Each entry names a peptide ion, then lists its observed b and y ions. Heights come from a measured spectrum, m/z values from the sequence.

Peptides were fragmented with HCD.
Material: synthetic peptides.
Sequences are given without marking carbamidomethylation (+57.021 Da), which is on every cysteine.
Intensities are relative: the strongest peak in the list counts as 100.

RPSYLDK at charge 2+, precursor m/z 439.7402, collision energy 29
147.113 <62> [y1]
254.161 <9> [b2]
262.140 <39> [y2]
309.174 <1> [b5(2+)]
341.193 <6> [b3]
361.690 <2> [y6(2+)]
366.687 <1> [b6(2+)]
504.257 <57> [b4]
538.287 <2> [y4]
617.341 <47> [b5]
625.319 <4> [y5]
722.372 <11> [y6]
732.367 <100> [b6]

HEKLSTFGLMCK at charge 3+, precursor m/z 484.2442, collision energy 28
147.113 <17> [y1]
254.648 <3> [b4(2+)]
267.109 <11> [b2]
276.138 <2> [y4(2+)]
298.164 <6> [b5(2+)]
307.143 <27> [y2]
348.687 <11> [b6(2+)]
378.183 <14> [y6(2+)]
395.204 <6> [b3]
422.222 <7> [b7(2+)]
428.706 <2> [y7(2+)]
438.184 <30> [y3]
450.732 <3> [b8(2+)]
507.274 <10> [b9(2+)]
508.288 <8> [b4]
551.268 <16> [y4]
572.795 <5> [b10(2+)]
592.812 <3> [y10(2+)]
595.320 <6> [b5]
608.289 <100> [y5]
652.810 <2> [b11(2+)]
657.333 <9> [y11(2+)]
696.367 <5> [b6]
755.358 <39> [y6]
843.436 <2> [b7]
856.406 <9> [y7]
900.457 <2> [b8]
943.438 <6> [y8]
1013.541 <3> [b9]
1056.522 <2> [y9]
1144.582 <2> [b10]

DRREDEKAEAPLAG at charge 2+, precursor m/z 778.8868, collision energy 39
147.076 <11> [y2]
260.160 <15> [y3]
357.213 <84> [y4]
428.236 <36> [b3]
465.225 <37> [b7(2+)]
500.744 <20> [b8(2+)]
500.751 <20> [y10(2+)]
557.279 <32> [b4]
565.265 <100> [b9(2+)]
565.272 <100> [y11(2+)]
600.784 <88> [b10(2+)]
649.310 <70> [b11(2+)]
672.306 <38> [b5]
705.852 <51> [b12(2+)]
721.373 <50> [y13(2+)]
741.371 <26> [b13(2+)]
801.349 <29> [b6]
885.468 <12> [y9]
929.444 <8> [b7]
1129.523 <9> [b9]
1129.537 <9> [y11]

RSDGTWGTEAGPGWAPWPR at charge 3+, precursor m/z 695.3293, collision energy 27
175.119 <5> [y1]
244.140 <2> [b2]
272.172 <24> [y2]
278.156 <21> [y4(2+)]
313.674 <3> [y5(2+)]
359.167 <7> [b3]
380.672 <2> [b7(2+)]
406.714 <2> [y6(2+)]
416.189 <2> [b4]
431.196 <6> [b8(2+)]
458.251 <6> [y3]
483.751 <79> [y8(2+)]
495.717 <10> [b9(2+)]
512.262 <21> [y9(2+)]
517.237 <14> [b5]
531.236 <3> [b10(2+)]
547.780 <5> [y10(2+)]
555.304 <100> [y4]
559.747 <6> [b11(2+)]
626.341 <73> [y5]
636.784 <2> [b13(2+)]
703.316 <22> [b6]
729.823 <7> [b14(2+)]
760.337 <20> [b7]
765.342 <10> [b15(2+)]
812.420 <28> [y6]
861.385 <20> [b8]
863.410 <2> [y16(2+)]
869.442 <28> [y7]
966.494 <83> [y8]
990.428 <41> [b9]
1023.516 <62> [y9]
1061.465 <31> [b10]
1094.553 <23> [y10]
1118.486 <68> [b11]
1223.596 <6> [y11]
1272.560 <17> [b13]
1458.640 <3> [b14]
1529.677 <7> [b15]

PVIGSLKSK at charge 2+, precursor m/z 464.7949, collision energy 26
147.113 <14> [y1]
197.128 <58> [b2]
234.145 <8> [y2]
310.213 <8> [b3]
416.269 <3> [y8(2+)]
562.356 <2> [y5]
619.377 <34> [y6]
732.461 <100> [y7]
831.530 <18> [y8]

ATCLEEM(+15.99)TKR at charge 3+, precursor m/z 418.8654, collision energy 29
173.092 <45> [b2]
175.119 <39> [y1]
276.152 <5> [y4(2+)]
303.214 <10> [y2]
333.123 <2> [b3]
340.673 <17> [y5(2+)]
404.262 <22> [y3]
405.195 <51> [y6(2+)]
461.737 <97> [y7(2+)]
541.752 <100> [y8(2+)]
551.297 <24> [y4]
592.276 <17> [y9(2+)]
680.340 <54> [y5]
809.382 <97> [y6]
922.466 <23> [y7]

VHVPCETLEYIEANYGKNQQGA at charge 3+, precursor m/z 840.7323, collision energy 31
147.076 <16> [y2]
237.135 <68> [b2]
275.135 <12> [y3]
336.203 <89> [b3]
403.194 <11> [y4]
412.192 <9> [b7(2+)]
468.734 <8> [b8(2+)]
517.237 <10> [y5]
533.255 <45> [b9(2+)]
593.286 <4> [b5]
614.787 <43> [b10(2+)]
645.331 <11> [y6]
671.329 <15> [b11(2+)]
702.353 <66> [y7]
722.329 <13> [b6]
735.850 <9> [b12(2+)]
823.377 <26> [b7]
865.416 <35> [y8]
936.461 <23> [b8]
964.455 <3> [y17(2+)]
979.459 <29> [y9]
1050.496 <22> [y10]
1065.503 <100> [b9]
1123.531 <3> [b19(2+)]
1179.539 <20> [y11]
1228.567 <71> [b10]
1341.651 <14> [b11]
1470.693 <8> [b12]

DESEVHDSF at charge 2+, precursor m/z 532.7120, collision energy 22
166.086 <82> [y1]
245.077 <82> [b2]
253.118 <4> [y2]
332.109 <10> [b3]
368.145 <1> [y3]
410.677 <7> [y7(2+)]
450.173 <5> [b8(2+)]
461.151 <5> [b4]
475.199 <2> [y8(2+)]
505.204 <13> [y4]
560.220 <3> [b5]
604.273 <16> [y5]
697.279 <2> [b6]
733.315 <14> [y6]
812.306 <2> [b7]
820.347 <100> [y7]

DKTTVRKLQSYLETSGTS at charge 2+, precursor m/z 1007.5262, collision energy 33
207.098 <19> [y2]
244.129 <29> [b2]
345.177 <17> [b3]
351.151 <10> [y4]
446.225 <12> [b4]
452.199 <23> [y5]
535.819 <8> [b9(2+)]
545.293 <8> [b5]
579.336 <15> [b10(2+)]
660.867 <47> [b11(2+)]
701.394 <19> [b6]
717.409 <61> [b12(2+)]
781.930 <100> [b13(2+)]
829.489 <32> [b7]
832.454 <71> [b14(2+)]
875.970 <41> [b15(2+)]
885.965 <14> [y16(2+)]
904.481 <49> [b16(2+)]
942.573 <41> [b8]
950.013 <27> [y17(2+)]
955.005 <41> [b17(2+)]
1070.632 <50> [b9]
1157.664 <16> [b10]
1320.727 <30> [b11]
1433.811 <25> [b12]

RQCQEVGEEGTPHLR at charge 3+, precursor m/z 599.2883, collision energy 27
175.119 <8> [y1]
261.661 <36> [y4(2+)]
285.167 <7> [b2]
287.132 <7> [b4(2+)]
288.203 <7> [y2]
312.185 <6> [y5(2+)]
340.696 <11> [y6(2+)]
351.653 <37> [b5(2+)]
401.187 <13> [b6(2+)]
405.217 <13> [y7(2+)]
425.262 <6> [y3]
429.698 <14> [b7(2+)]
445.198 <10> [b3]
469.738 <5> [y8(2+)]
494.219 <12> [b8(2+)]
498.249 <25> [y9(2+)]
522.315 <100> [y4]
547.783 <15> [y10(2+)]
558.741 <13> [b9(2+)]
573.256 <26> [b4]
623.362 <14> [y5]
637.775 <13> [b11(2+)]
680.384 <70> [y6]
702.299 <95> [b5]
754.831 <8> [b13(2+)]
801.367 <63> [b6]
809.426 <47> [y7]
811.373 <7> [b14(2+)]
858.389 <37> [b7]
938.469 <12> [y8]
987.431 <35> [b8]
995.490 <68> [y9]
1094.559 <7> [y10]
1116.474 <9> [b9]
1173.495 <7> [b10]
1274.543 <8> [b11]

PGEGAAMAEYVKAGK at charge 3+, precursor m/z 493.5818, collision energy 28
147.113 <39> [y1]
155.081 <30> [b2]
204.134 <10> [y2]
275.171 <18> [y3]
284.124 <27> [b3]
333.203 <32> [y6(2+)]
341.146 <11> [b4]
397.724 <16> [y7(2+)]
403.266 <28> [y4]
412.183 <20> [b5]
433.243 <31> [y8(2+)]
483.220 <100> [b6]
498.763 <15> [y9(2+)]
502.335 <48> [y5]
534.281 <17> [y10(2+)]
598.311 <25> [y12(2+)]
614.260 <64> [b7]
662.832 <24> [y13(2+)]
665.398 <75> [y6]
685.297 <28> [b8]
691.343 <69> [y14(2+)]
794.441 <58> [y7]
814.340 <23> [b9]
865.478 <53> [y8]
996.518 <6> [y9]

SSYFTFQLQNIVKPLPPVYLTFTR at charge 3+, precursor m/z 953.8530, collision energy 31
175.071 <6> [b2]
175.119 <4> [y1]
276.167 <2> [y2]
338.135 <33> [b3]
423.235 <1> [y3]
485.203 <10> [b4]
498.779 <7> [y8(2+)]
524.283 <5> [y4]
547.306 <100> [y9(2+)]
586.251 <9> [b5]
637.367 <6> [y5]
652.374 <3> [y11(2+)]
716.422 <22> [y12(2+)]
733.319 <2> [b6]
765.956 <4> [y13(2+)]
800.430 <11> [y6]
822.498 <1> [y14(2+)]
827.435 <2> [b14(2+)]
861.378 <4> [b7]
879.519 <7> [y15(2+)]
899.499 <3> [y7]
943.549 <16> [y16(2+)]
974.462 <5> [b8]
996.551 <22> [y8]
1000.091 <23> [y17(2+)]
1064.120 <23> [y18(2+)]
1093.604 <89> [y9]
1102.520 <2> [b9]
1137.654 <33> [y19(2+)]
1188.178 <49> [y20(2+)]
1206.688 <4> [y10]
1216.563 <2> [b10]
1261.712 <20> [y21(2+)]
1303.741 <91> [y11]
1329.647 <6> [b11]
1343.244 <4> [y22(2+)]
1428.716 <3> [b12]
1431.836 <18> [y12]
1530.904 <13> [y13]
1643.988 <2> [y14]
1758.031 <1> [y15]
1766.948 <2> [b15]